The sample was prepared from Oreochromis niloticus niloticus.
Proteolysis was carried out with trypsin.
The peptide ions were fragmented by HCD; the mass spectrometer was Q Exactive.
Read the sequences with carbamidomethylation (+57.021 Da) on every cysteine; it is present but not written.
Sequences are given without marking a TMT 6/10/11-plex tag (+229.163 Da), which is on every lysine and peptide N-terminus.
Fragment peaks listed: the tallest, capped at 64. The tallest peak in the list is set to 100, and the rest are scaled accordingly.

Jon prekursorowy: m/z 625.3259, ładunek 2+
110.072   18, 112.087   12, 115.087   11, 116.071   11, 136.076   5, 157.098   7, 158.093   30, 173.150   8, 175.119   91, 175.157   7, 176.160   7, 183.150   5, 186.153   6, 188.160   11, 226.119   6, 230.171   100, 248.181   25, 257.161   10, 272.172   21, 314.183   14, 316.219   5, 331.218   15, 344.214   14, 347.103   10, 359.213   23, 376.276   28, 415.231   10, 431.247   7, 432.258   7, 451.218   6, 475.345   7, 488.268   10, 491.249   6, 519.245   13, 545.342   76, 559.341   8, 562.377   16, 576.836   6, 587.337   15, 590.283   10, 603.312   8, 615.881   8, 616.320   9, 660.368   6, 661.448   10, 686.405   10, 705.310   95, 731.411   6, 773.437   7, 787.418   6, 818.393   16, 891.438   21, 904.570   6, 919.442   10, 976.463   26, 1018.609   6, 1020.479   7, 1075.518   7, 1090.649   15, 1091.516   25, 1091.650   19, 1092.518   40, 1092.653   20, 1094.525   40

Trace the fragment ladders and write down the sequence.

Precursor m/z 625.3259, charge 2+, neutral mass 1248.637 Da.

From a start of water plus a proton (19.018), the y ions read from the C-terminal end:
y1 175.119: +156.101 = R
y(n) 432.258: +257.139 = perhaps R + T (order unknown)
y(n) 545.342: +113.084 = L/I
y(n) 660.368: +115.026 = D
y(n) 731.411: +71.043 = A
y(n) 891.438: +160.027 = C(+57.02)
What is left from the last y ion to MH+: 358.21 = E with the terminal +229.16

b-ion series, N-terminus onward, starting at 1.007 (a proton):
b1 359.213: +358.206 = E with the terminal +229.16
b2 519.245: +160.032 = C(+57.02)
b3 590.283: +71.038 = A
b4 705.310: +115.027 = D
b5 818.393: +113.083 = L/I
b6 919.442: +101.049 = T
b7 976.463: +57.021 = G
Gap from the last b ion to MH+ - H2O: 255.17 = perhaps R + V (order unknown)

Joining the ladders at b 976.463 and y 175.119: 99.07 = V

With a calculated mass of 1248.634 Da, ECADITGVR is the matched peptide. The masses do not tell L from I, so that choice is not read from the ladders.

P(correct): 99%
Interpreted peaks:
m/z 112.087: immonium R-NH3
m/z 157.098: int GV
m/z 158.093: y1-NH3+
m/z 175.119: y1+
m/z 230.171: cleaved tag
m/z 257.161: y2-NH3+
m/z 314.183: y3-NH3+
m/z 331.218: a1+
m/z 347.103: int CAD
m/z 359.213: b1+
m/z 415.231: y4-NH3+
m/z 432.258: y4+
m/z 491.249: a2+
m/z 519.245: b2+
m/z 545.342: y5+
m/z 590.283: b3+
m/z 616.320: parent-H2O++
m/z 660.368: y6+
m/z 705.310: b4+
m/z 731.411: y7+
m/z 818.393: b5+
m/z 891.438: y8+
m/z 919.442: b6+
m/z 976.463: b7+
Probable second peptide in the scan: NSGVVSVK, 2+, precursor 624.39. Ions: y1+ 376.276, b2+ 431.247, y2+ 475.345, b3+ 488.268, y3+ 562.377, b4+ 587.337, y4+ 661.448, b5+ 686.405, b6+ 773.437, y7+ 904.570